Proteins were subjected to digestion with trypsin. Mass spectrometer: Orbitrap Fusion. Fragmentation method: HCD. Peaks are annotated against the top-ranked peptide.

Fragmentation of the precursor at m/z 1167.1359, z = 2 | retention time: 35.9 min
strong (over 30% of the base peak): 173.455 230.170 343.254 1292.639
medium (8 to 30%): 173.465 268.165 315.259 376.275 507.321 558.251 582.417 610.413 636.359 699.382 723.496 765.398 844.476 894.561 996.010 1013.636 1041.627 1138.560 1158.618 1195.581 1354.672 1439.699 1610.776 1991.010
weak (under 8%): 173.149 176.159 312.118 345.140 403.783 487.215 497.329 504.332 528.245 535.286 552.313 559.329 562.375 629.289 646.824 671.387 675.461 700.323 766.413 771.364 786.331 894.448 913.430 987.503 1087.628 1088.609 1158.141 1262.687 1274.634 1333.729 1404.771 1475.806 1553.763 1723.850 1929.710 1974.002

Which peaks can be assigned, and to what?
ion	m/z
y1	376.275
y2	507.321
y3	636.359
y4	765.398
y5	894.448
y7	1138.560
y8	1195.581
y9	1292.639
y9^2	646.824
y10	1439.699
y11	1553.763
y12	1610.776
y13	1723.850
y16	1991.010
y16^2	996.010
b1	343.254
b3	497.329
b4	610.413
b5	723.496
b7	894.561
b8	1041.627
y9-18	1274.634
y16-17	1974.002
y16-17^2	987.503
a1	315.259
a4	582.417
a8	1013.636
parent-18^2	1158.141
parent-17^2	1158.618
internal PGL	268.165
internal PGPFE	528.245
internal PGLLGN	552.313
cleaved tag	230.170

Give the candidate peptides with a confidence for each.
{"(tmt)-LPGLLGNFPGPFEEEMK(tmt)": "99%"}

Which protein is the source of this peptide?
Acid ceramidase (ASAH1, Q13510), residues 101 to 117.